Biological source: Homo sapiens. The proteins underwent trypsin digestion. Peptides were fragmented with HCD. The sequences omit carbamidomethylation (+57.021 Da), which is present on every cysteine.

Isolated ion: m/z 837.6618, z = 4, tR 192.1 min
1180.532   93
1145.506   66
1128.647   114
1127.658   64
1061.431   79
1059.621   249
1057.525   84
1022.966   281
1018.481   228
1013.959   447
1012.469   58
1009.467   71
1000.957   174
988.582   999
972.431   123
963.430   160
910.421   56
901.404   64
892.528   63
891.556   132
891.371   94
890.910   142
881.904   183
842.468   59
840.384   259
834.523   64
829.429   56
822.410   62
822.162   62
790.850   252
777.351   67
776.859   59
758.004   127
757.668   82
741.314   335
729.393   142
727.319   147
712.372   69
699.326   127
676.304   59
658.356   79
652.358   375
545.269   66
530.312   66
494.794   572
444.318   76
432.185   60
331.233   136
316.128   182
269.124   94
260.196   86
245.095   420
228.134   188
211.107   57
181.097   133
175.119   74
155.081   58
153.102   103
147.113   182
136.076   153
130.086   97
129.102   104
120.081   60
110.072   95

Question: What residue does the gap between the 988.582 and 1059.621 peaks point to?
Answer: Here the gap is 71.039, a match for alanine (A) with its residue mass of 71.037.

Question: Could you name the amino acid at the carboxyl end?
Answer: Lysine (K).

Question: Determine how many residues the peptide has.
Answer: 29 residues in total.

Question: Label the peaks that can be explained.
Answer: 147.113 -> y1 +K; 260.196 -> y2 +I; 331.233 -> y3 +A; 444.318 -> y4 +I; 988.582 -> y9; 494.794 -> y9++; 1059.621 -> y10 +A; 530.312 -> y10++; 652.358 -> y12++ +PM[+15.9949]; 228.134 -> b2 +VQ; 741.314 -> b12++; 790.850 -> b13++ +V; 840.384 -> b14++ +V; 890.910 -> b15++ +T; 972.431 -> b16++ +Y; 1022.966 -> b17++ +T; 1180.532 -> b20++ +PM[+15.9949]A; 129.102 -> y1-H2O; 130.086 -> y1-NH3; 211.107 -> b2-NH3; 881.904 -> b15-H2O++; 963.430 -> b16-H2O++; 1013.959 -> b17-H2O++; 155.081 -> internal PG; 245.095 -> internal PM[+15.9949]; 269.124 -> internal PGN; 432.185 -> internal PGNY; 545.269 -> internal PGNYL; 658.356 -> internal PGNYLI; 110.072 -> imm(H); 136.076 -> imm(Y)

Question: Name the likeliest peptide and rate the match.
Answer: VQLDCRECPEGHVVTYTPM[+15.9949]APGNYLIAIK (confident, 99%)

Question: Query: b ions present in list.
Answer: b2, b12, b13, b14, b15, b16, b17 and b20.